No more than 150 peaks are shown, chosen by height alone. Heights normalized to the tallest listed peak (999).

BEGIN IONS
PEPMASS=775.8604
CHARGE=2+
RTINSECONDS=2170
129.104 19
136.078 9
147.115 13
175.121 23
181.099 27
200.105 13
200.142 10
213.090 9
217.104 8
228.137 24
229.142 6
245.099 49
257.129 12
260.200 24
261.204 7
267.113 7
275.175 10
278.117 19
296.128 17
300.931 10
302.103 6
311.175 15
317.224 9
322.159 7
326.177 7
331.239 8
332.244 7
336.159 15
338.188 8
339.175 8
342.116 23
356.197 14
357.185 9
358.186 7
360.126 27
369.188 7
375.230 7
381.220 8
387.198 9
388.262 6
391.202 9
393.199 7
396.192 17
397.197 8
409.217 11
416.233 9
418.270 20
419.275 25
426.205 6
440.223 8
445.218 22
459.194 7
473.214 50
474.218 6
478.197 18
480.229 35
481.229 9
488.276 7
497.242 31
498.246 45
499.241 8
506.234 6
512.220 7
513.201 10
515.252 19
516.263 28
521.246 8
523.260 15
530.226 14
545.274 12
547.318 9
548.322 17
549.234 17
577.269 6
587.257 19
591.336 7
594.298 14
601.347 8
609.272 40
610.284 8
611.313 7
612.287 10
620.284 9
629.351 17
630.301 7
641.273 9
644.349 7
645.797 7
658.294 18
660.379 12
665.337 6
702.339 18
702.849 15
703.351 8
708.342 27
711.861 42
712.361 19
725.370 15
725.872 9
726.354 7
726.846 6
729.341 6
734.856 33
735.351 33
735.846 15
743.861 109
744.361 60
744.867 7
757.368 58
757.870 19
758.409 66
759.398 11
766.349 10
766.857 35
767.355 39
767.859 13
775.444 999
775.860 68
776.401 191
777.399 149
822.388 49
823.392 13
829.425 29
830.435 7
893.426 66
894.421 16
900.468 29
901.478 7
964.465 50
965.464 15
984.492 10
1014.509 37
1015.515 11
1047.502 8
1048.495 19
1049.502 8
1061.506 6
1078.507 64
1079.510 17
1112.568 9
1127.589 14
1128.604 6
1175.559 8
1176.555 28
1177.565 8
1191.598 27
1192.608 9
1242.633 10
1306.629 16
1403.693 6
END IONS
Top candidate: M(ox)PDLNAANVESAM(ox)R
How sure: secure, 99%
Competing matches: -
PTMs: oxidation on M1 and oxidation on M13
Monoisotopic mass: 1549.6865 Da
Precursor mass error: +12.7 ppm
Intensity explained: 34%
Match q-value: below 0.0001
From protein: Large ribosomal subunit protein uL11 (rplK, A0A4V3J033)
Taxon: Carnobacterium divergens
Measured neutral mass: 1549.706 Da
Order not shown by the fragments: none
Fragment annotation: y(1) (175.121), b(2)-CH4SO (181.099), a(2) (217.104), b(2) (245.099), internal-NAA (257.129), b(3)-CH4SO (296.128), y(2) (322.159), internal-PDL (326.177), b(3)-H2O (342.116), internal-AANV (356.197), b(3) (360.126), y(3) (393.199), y(4)-CH4SO (416.233), internal-PDLN (440.223), a(4) (445.218), b(4) (473.214), b(4) isotope (474.218), y(4) (480.229), y(4) isotope (481.229), b(5)-CH4SO (523.260), y(5)-CH4SO (545.274), b(5) (587.257), b(6)-CH4SO (594.298), y(5) (609.272), a(6) (630.301), b(6)-NH3 (641.273), y(6)-CH4SO (644.349), b(6) (658.294), b(7)-CH4SO (665.337), y(13) 2+ (702.339), y(6) (708.342), precursor-CH4SO 2+ (743.861), precursor-CH4SO 2+ isotope (744.361), precursor-CH4SO 2+ 2nd isotope (744.867), precursor-H2O 2+ (766.857), precursor-NH3 2+ (767.355), precursor-NH3 2+ isotope (767.859), precursor 2+ (775.860), y(7) (822.388), y(7) isotope (823.392), y(8)-CH4SO (829.425), y(8)-CH4SO isotope (830.435), y(8) (893.426), y(9)-CH4SO (900.468), y(9)-CH4SO isotope (901.478), y(9) (964.465), y(9) isotope (965.464), y(10)-CH4SO (1014.509), y(10)-CH4SO isotope (1015.515), y(10) (1078.507), y(10) isotope (1079.510), y(11)-CH4SO (1127.589), y(11) (1191.598), y(11) isotope (1192.608), y(12) (1306.629)

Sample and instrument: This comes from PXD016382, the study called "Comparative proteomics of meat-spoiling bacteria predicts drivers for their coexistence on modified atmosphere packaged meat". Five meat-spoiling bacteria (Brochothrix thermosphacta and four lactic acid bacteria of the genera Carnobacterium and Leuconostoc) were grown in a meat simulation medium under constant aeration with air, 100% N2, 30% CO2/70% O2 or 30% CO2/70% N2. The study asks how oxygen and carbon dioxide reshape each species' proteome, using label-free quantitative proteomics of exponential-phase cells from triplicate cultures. Sample details: material: bacterial cells; medium: meat simulation medium; time: exponential growth phase. The peptides result from digestion with trypsin. Acquisition: HCD on Q Exactive HF-X.